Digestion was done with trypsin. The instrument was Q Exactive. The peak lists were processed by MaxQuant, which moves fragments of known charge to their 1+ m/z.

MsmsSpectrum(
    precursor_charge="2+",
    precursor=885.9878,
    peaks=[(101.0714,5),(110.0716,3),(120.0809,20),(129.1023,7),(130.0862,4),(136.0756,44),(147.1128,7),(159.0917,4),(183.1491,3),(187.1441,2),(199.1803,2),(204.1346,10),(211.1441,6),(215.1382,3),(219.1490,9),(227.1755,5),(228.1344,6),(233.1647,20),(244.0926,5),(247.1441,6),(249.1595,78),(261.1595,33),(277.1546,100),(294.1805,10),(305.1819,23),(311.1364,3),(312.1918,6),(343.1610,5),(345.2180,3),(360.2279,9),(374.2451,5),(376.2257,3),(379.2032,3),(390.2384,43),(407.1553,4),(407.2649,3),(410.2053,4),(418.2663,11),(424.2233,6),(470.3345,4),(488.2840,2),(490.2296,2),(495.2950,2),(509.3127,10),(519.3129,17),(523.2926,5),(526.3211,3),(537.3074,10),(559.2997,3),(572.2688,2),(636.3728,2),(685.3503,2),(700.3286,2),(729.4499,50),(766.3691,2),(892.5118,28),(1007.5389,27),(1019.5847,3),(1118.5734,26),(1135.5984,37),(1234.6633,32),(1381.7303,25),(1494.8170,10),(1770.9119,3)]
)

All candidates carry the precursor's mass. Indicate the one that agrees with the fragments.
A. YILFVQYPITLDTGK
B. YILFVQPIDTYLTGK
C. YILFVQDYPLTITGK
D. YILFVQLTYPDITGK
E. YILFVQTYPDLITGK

Choice C (YILFVQDYPLTITGK). Matched ions (b and y): 12 for A, 13 for B, 16 for C, 13 for D and 13 for E.

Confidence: 99%
Fragment matches: 101.0714 imm Q; 120.0809 imm F; 129.1023 y1-H2O; 130.0862 y1-NH3; 136.0756 imm Y; 147.1128 y1; 183.1491 internal-PL-CO; 187.1441 internal-LT-CO; 199.1803 internal-IL-CO; 204.1346 y2; 211.1441 internal-PL; 215.1382 internal-LT; 219.1490 internal-FV-CO; 227.1755 internal-IL; 228.1344 internal-VQ; 233.1647 internal-LF-CO; 244.0926 internal-QD; 247.1441 internal-FV; 249.1595 a2; 261.1595 internal-LF; 277.1546 b2; 294.1805 internal-PLT-H2O; 305.1819 y3; 312.1918 internal-PLT; 343.1610 internal-VQD; 360.2279 internal-LFV; 374.2451 internal-ILF; 390.2384 b3; 407.1553 internal-QDY; 418.2663 y4; 488.2840 internal-LFVQ; 490.2296 internal-FVQD; 509.3127 a4; 519.3129 y5; 526.3211 internal-PLTIT; 537.3074 b4; 559.2997 y10-H2O++; 636.3728 b5; 729.4499 y7; 892.5118 y8; 1007.5389 y9; 1118.5734 y10-NH3; 1135.5984 y10; 1234.6633 y11; 1381.7303 y12; 1494.8170 y13